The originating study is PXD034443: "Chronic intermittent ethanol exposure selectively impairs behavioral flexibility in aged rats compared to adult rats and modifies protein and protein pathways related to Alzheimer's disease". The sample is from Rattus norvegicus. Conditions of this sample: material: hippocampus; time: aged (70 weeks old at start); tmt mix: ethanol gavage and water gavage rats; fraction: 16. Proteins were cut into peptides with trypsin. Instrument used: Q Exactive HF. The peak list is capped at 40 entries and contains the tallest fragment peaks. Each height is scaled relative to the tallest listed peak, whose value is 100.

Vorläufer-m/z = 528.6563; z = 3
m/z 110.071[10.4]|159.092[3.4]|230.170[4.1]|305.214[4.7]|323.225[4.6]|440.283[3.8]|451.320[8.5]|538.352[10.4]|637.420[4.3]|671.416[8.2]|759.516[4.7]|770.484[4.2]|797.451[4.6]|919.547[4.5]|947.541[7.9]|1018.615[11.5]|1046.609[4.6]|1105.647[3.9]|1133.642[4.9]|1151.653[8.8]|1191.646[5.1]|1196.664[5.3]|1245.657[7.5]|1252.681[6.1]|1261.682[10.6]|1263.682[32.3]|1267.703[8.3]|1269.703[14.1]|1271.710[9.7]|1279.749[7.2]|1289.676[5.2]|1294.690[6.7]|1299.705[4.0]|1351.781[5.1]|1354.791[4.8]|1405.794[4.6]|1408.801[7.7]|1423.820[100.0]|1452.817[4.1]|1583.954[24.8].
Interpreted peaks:
| m/z | ion |
|---|---|
| 451.320 | y1 +K(+304.21) |
| 538.352 | y2 +S |
| 637.420 | y3 +V |
| 797.451 | y4 +C(+57.02) |
| 947.541 | b5 |
| 1046.609 | b6 +V |
| 1133.642 | b7 +S |
| 671.416 | b3-NH3 |
| 770.484 | b4-NH3 |
| 919.547 | a5 |
| 1018.615 | a6 |
| 1105.647 | a7 |
| 1583.954 | p |
| 305.214 | intact tag |
Matches: {"(+304.21)-RLNVC(+57.02)VSK(+304.21)": "99%"}
Elemental formula: C56[13C]14H124N16[15N]4O18S
Error: -0.2 ppm
Backbone bonds with an ion: 4 of 7
Measured neutral mass: 1582.947 Da
Stretches of unproven order: R1-V4